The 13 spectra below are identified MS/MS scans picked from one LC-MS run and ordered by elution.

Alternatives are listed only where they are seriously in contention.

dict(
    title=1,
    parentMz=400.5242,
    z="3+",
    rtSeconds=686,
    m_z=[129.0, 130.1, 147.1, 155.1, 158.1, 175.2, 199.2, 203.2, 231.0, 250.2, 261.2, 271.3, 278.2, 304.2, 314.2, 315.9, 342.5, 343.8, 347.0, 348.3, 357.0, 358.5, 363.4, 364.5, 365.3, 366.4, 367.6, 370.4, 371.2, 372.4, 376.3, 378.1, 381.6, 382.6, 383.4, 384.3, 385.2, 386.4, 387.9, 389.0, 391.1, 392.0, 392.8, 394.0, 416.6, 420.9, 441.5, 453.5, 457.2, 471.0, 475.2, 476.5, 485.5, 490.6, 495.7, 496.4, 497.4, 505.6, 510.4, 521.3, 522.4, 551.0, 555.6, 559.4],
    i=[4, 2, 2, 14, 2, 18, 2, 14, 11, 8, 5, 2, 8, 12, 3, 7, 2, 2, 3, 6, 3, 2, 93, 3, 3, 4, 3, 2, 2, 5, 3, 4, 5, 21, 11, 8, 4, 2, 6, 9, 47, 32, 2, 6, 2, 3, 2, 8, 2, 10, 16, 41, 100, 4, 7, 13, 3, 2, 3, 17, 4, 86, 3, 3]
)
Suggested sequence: VMEDSKYAEK (95%)
Ion assignments:
* 147.1 = y1
* 363.4 = y6(2+)
* 485.5 = y8(2+)
* 551.0 = y9(2+)
* 231.0 = b2
* 475.2 = b4
* 203.2 = a2

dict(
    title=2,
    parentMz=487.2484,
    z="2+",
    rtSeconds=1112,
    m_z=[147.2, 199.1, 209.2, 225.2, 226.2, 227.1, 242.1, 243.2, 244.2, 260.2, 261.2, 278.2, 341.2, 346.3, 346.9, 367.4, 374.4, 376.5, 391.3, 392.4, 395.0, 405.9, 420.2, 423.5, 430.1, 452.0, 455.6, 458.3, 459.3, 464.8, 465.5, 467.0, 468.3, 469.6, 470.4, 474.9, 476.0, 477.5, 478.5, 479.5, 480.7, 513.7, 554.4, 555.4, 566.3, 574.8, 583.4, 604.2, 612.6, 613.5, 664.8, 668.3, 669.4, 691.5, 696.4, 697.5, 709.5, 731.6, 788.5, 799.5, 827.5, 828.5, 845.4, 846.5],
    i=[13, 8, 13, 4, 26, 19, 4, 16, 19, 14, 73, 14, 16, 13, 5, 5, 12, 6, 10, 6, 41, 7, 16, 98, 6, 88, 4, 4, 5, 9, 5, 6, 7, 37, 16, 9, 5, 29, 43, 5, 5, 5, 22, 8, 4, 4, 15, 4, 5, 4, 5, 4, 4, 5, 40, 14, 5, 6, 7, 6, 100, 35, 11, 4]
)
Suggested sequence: AGGPHYLMK (99%)
Ion assignments:
* 147.2 = y1
* 278.2 = y2
* 391.3 = y3
* 554.4 = y4
* 691.5 = y5
* 346.3 = y5(2+)
* 788.5 = y6
* 395.0 = y6(2+)
* 845.4 = y7
* 423.5 = y7(2+)
* 452.0 = y8(2+)
* 420.2 = b5
* 583.4 = b6
* 696.4 = b7
* 827.5 = b8
* 260.2 = y2-18
* 261.2 = y2-17
* 478.5 = p-18(2+)
* 697.5 = b7 iso1
* 828.5 = b8 iso1
* 846.5 = y7 iso1

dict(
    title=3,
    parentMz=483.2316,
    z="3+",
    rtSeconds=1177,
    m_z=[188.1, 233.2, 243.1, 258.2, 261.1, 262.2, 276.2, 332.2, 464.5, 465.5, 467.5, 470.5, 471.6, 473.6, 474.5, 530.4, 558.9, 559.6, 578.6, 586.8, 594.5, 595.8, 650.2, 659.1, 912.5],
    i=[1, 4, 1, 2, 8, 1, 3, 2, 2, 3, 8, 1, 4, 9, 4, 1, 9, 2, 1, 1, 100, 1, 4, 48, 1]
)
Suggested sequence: MEAGIREANAEEK (99%)
Ion assignments:
* 276.2 = y2
* 473.6 = y8(2+)
* 558.9 = y10(2+)
* 594.5 = y11(2+)
* 659.1 = y12(2+)
* 261.1 = b2
* 332.2 = b3
* 233.2 = a2

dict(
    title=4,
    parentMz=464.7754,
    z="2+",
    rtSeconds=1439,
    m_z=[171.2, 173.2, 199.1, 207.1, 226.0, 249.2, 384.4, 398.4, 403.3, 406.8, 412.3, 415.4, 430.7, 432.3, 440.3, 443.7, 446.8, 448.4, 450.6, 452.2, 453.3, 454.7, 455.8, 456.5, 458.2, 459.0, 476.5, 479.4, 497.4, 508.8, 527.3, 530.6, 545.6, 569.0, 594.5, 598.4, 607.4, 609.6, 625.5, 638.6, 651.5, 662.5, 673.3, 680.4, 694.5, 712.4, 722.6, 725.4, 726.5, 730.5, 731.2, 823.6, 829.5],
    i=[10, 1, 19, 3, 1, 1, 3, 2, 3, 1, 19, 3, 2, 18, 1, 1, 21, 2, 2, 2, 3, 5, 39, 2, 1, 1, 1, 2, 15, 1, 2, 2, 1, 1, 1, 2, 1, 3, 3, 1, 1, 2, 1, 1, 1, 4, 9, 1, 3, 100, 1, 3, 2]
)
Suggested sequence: VVGKIPGATS (99%)
Ion assignments:
* 207.1 = y2
* 432.3 = y5
* 730.5 = y8
* 829.5 = y9
* 415.4 = y9(2+)
* 199.1 = b2
* 384.4 = b4
* 497.4 = b5
* 722.6 = b8
* 823.6 = b9
* 412.3 = b9(2+)
* 712.4 = y8-18
* 171.2 = a2
* 455.8 = p-18(2+)

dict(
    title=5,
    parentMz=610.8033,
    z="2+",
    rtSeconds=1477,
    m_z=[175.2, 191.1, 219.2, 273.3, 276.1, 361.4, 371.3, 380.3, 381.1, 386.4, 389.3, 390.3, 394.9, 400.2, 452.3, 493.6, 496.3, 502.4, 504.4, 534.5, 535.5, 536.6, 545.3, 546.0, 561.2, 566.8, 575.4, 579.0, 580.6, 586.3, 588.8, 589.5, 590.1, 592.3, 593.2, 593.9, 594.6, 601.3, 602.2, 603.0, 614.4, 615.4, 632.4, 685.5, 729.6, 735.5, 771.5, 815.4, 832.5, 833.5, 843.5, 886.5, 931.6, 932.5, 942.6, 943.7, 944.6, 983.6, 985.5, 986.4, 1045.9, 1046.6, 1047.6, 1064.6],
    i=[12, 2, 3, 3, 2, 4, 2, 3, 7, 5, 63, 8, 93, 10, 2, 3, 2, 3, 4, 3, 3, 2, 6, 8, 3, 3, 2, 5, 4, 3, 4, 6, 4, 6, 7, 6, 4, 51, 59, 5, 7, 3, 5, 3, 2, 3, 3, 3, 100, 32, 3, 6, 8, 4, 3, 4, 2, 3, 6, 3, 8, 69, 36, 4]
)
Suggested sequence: AFVDRQDVDR (99%)
Ion assignments:
* 175.2 = y1
* 389.3 = y3
* 504.4 = y4
* 632.4 = y5
* 394.9 = y6(2+)
* 452.3 = y7(2+)
* 219.2 = b2
* 589.5 = b5
* 832.5 = b7
* 931.6 = b8
* 1046.6 = b9
* 273.3 = y2-17
* 371.3 = y3-18
* 614.4 = y5-18
* 771.5 = y6-17
* 886.5 = y7-17
* 985.5 = y8-17
* 815.4 = b7-17
* 191.1 = a2
* 602.2 = p-18(2+)
* 390.3 = y3 iso1
* 833.5 = b7 iso1
* 932.5 = b8 iso1
* 986.4 = y8-17 iso1
* 1047.6 = b9 iso1

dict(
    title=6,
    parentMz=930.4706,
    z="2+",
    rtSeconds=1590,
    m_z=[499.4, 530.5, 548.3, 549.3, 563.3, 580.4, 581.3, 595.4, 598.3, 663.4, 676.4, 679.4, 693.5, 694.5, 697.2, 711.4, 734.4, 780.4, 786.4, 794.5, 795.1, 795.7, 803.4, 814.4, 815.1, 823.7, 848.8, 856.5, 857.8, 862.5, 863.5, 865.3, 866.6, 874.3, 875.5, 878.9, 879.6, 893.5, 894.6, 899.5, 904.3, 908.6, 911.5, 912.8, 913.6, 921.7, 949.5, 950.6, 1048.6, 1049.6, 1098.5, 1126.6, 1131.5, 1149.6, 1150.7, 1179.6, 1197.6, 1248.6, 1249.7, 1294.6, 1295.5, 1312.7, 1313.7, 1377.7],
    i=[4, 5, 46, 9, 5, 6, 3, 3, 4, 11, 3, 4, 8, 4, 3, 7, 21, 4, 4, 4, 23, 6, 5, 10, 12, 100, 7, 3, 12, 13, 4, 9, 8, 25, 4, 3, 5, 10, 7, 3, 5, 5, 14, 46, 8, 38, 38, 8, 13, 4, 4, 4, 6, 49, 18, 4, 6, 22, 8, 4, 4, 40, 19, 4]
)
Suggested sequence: ITGPNEVTVSKADGSQEK (99%)
Ion assignments:
* 548.3 = y5
* 663.4 = y6
* 734.4 = y7
* 862.5 = y8
* 949.5 = y9
* 1048.6 = y10
* 1149.6 = y11
* 1248.6 = y12
* 1377.7 = y13
* 795.1 = y15(2+)
* 823.7 = y16(2+)
* 874.3 = y17(2+)
* 711.4 = b7
* 911.5 = b9
* 1126.6 = b11
* 1197.6 = b12
* 1312.7 = b13
* 1131.5 = y11-18
* 814.4 = y16-18(2+)
* 595.4 = b6-17
* 693.5 = b7-18
* 794.5 = b8-18
* 893.5 = b9-18
* 1179.6 = b12-18
* 1294.6 = b13-18
* 921.7 = p-18(2+)
* 549.3 = y5 iso1
* 863.5 = y8 iso1
* 950.6 = y9 iso1
* 1049.6 = y10 iso1
* 1150.7 = y11 iso1
* 1249.7 = y12 iso1
* 1295.5 = b13-18 iso1
* 1313.7 = b13 iso1

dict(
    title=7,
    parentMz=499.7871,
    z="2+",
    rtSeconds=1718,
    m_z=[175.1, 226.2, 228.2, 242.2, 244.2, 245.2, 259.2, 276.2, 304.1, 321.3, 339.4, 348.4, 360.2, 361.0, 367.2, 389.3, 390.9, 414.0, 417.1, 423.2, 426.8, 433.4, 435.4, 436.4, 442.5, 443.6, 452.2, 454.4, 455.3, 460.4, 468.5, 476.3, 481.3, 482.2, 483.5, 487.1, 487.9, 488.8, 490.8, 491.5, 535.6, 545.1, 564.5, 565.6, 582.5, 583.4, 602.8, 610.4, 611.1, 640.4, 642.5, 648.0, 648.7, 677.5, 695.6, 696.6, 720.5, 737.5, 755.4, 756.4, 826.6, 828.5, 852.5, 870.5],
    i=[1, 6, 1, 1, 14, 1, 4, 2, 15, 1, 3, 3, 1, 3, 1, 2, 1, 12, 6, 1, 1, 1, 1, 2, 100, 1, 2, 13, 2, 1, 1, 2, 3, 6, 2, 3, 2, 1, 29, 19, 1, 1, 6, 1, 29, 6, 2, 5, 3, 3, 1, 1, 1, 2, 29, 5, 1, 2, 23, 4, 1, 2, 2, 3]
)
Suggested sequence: DGMIKPLPK (99%)
Ion assignments:
* 244.2 = y2
* 454.4 = y4
* 582.5 = y5
* 695.6 = y6
* 348.4 = y6(2+)
* 414.0 = y7(2+)
* 442.5 = y8(2+)
* 304.1 = b3
* 417.1 = b4
* 755.4 = b7
* 226.2 = y2-18
* 339.4 = y3-18
* 564.5 = y5-18
* 677.5 = y6-18
* 490.8 = p-18(2+)
* 455.3 = y4 iso1
* 565.6 = y5-18 iso1
* 583.4 = y5 iso1
* 696.6 = y6 iso1
* 756.4 = b7 iso1

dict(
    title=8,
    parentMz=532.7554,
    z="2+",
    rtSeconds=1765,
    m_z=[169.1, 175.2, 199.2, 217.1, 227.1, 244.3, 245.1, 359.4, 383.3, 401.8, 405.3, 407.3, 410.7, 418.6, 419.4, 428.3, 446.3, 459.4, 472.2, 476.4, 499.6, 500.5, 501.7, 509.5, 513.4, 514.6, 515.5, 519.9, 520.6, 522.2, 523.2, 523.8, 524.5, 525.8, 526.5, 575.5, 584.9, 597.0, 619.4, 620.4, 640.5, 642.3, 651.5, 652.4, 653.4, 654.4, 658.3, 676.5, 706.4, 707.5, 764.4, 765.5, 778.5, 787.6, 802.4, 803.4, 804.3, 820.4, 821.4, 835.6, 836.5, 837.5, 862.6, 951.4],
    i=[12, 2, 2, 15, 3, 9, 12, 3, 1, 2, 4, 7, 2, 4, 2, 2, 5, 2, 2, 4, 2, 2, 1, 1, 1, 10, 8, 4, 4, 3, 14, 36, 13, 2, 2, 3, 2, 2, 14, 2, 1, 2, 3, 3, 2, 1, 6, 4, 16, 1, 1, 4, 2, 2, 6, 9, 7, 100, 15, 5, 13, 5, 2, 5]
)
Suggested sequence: LMNSPDYPK (99%)
Ion assignments:
* 244.3 = y2
* 407.3 = y3
* 619.4 = y5
* 706.4 = y6
* 820.4 = y7
* 410.7 = y7(2+)
* 951.4 = y8
* 476.4 = y8(2+)
* 245.1 = b2
* 359.4 = b3
* 446.3 = b4
* 658.3 = b6
* 821.4 = b7
* 802.4 = y7-18
* 227.1 = b2-18
* 217.1 = a2
* 803.4 = b7-18 or y7-17
* 523.8 = p-18(2+)
* 620.4 = y5 iso1
* 707.5 = y6 iso1

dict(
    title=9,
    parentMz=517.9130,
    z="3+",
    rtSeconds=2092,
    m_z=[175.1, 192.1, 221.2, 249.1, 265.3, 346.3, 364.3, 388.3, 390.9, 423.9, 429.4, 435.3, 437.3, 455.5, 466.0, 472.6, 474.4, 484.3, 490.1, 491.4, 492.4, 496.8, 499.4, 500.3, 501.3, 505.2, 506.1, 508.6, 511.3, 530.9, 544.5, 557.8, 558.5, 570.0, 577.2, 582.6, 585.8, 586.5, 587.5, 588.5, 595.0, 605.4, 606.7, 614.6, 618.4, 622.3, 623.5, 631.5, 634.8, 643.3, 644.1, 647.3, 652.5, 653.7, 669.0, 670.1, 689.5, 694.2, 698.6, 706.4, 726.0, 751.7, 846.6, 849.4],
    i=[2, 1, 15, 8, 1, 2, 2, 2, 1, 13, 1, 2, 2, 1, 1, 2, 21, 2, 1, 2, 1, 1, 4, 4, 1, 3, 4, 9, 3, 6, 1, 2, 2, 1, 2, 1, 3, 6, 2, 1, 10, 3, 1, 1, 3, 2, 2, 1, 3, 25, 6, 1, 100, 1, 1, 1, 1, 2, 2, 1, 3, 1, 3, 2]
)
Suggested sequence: TFDQLTPDESKDR (99%)
Ion assignments:
* 505.2 = y4
* 846.6 = y7
* 423.9 = y7(2+)
* 474.4 = y8(2+)
* 530.9 = y9(2+)
* 595.0 = y10(2+)
* 652.5 = y11(2+)
* 726.0 = y12(2+)
* 249.1 = b2
* 364.3 = b3
* 605.4 = b5
* 585.8 = y10-18(2+)
* 643.3 = y11-18(2+)
* 221.2 = a2

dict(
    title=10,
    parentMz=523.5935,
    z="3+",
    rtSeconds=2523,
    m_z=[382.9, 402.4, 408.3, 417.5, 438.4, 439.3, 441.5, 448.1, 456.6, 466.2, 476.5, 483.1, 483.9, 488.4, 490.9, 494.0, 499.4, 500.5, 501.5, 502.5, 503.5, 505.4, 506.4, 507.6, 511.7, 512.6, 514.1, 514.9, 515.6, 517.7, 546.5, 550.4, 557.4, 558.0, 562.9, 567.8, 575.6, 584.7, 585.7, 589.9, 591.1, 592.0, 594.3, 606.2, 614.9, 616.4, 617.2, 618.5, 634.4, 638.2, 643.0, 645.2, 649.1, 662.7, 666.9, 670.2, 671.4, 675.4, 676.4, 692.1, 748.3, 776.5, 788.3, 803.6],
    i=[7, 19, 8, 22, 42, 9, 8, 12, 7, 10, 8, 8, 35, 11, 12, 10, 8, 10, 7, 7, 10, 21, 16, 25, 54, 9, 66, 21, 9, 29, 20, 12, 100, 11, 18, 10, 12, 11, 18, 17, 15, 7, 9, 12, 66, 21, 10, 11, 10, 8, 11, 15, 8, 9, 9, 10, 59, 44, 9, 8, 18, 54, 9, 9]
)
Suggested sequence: QVIDFYKEEQNR (99%)
Ion assignments:
* 417.5 = y3
* 546.5 = y4
* 675.4 = y5
* 803.6 = y6
* 402.4 = y6(2+)
* 483.9 = y7(2+)
* 557.4 = y8(2+)
* 614.9 = y9(2+)
* 671.4 = y10(2+)
* 456.6 = b4
* 438.4 = b4-18
* 448.1 = b7(2+) or y10(3+)
* 439.3 = b4-18 iso1
* 676.4 = y5 iso1

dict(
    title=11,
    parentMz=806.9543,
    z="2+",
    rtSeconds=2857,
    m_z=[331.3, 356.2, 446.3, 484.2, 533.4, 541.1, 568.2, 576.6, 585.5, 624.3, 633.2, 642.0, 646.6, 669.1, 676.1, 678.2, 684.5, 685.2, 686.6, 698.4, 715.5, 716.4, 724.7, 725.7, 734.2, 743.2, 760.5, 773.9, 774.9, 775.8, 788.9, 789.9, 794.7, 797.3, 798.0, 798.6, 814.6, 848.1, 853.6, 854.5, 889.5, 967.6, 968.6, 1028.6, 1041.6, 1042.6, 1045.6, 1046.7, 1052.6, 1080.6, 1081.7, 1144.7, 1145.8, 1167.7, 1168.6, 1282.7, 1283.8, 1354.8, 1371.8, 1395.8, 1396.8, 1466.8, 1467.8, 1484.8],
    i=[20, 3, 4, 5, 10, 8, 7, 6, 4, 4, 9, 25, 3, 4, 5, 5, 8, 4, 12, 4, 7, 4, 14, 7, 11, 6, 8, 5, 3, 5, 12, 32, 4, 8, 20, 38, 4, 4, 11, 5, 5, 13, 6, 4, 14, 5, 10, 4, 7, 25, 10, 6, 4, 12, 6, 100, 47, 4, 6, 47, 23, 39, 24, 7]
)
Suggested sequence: LQNLVRENLSDIAK (99%)
Ion assignments:
* 331.3 = y3
* 446.3 = y4
* 533.4 = y5
* 760.5 = y7
* 889.5 = y8
* 1045.6 = y9
* 1144.7 = y10
* 1371.8 = y12
* 686.6 = y12(2+)
* 356.2 = b3
* 853.6 = b7
* 967.6 = b8
* 1080.6 = b9
* 1167.7 = b10
* 1282.7 = b11
* 642.0 = b11(2+)
* 1395.8 = b12
* 1466.8 = b13
* 1028.6 = y9-17
* 1354.8 = y12-17
* 1052.6 = a9
* 798.0 = p-18(2+)
* 854.5 = b7 iso1
* 968.6 = b8 iso1
* 1046.7 = y9 iso1
* 1081.7 = b9 iso1
* 1145.8 = y10 iso1
* 1168.6 = b10 iso1
* 1283.8 = b11 iso1
* 1396.8 = b12 iso1
* 1467.8 = b13 iso1

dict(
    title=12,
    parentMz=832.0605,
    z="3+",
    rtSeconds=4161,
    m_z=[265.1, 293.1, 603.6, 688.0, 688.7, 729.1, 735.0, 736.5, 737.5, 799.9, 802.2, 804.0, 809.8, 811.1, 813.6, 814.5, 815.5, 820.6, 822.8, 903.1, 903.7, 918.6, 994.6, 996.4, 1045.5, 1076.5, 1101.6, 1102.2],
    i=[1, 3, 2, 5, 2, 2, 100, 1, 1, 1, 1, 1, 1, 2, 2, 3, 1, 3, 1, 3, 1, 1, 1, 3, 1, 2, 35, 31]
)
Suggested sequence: YEPNWDSLDSRPLPAWYDAAK (90%)
Ion assignments:
* 688.0 = y12(2+)
* 903.1 = y16(2+)
* 996.4 = y17(2+)
* 1101.6 = y19(2+)
* 735.0 = y19(3+)
* 293.1 = b2

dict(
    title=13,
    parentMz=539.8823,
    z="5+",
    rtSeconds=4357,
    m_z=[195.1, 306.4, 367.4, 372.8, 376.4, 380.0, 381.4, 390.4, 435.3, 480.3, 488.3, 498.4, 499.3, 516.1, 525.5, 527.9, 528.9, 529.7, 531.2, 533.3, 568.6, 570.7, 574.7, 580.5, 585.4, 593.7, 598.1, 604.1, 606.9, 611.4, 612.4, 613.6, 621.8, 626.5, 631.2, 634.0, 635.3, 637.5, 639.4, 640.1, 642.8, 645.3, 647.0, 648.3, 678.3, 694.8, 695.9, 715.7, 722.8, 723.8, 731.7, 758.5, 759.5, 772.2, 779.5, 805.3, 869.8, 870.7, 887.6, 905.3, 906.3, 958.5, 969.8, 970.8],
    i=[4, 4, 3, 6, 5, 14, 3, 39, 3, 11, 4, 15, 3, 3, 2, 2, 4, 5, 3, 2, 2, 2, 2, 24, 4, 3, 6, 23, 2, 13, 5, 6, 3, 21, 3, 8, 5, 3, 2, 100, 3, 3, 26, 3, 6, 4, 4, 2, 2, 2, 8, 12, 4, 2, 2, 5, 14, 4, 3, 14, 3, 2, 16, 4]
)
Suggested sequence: GHLDKIDPSRITQFEAEFLDHVK (99%)
Ion assignments:
* 498.4 = y4
* 611.4 = y5
* 758.5 = y6
* 380.0 = y6(2+)
* 887.6 = y7
* 958.5 = y8
* 640.1 = y16(3+)
* 195.1 = b2
* 779.5 = b7
* 390.4 = b7(2+)
* 869.8 = b15(2+)
* 905.3 = b16(2+)
* 604.1 = b16(3+)
* 969.8 = b17(2+)
* 647.0 = b17(3+)
* 634.0 = y16-18(3+)
* 533.3 = b5-18
* 499.3 = y4 iso1
* 612.4 = y5 iso1
* 759.5 = y6 iso1

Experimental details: Sample: Magallana gigas. Sample details: material: gill mitochondria. Peptides were produced with trypsin as the protease. The experiment used CID for fragmentation. Expect fragment mass errors of up to 0.5 m/z.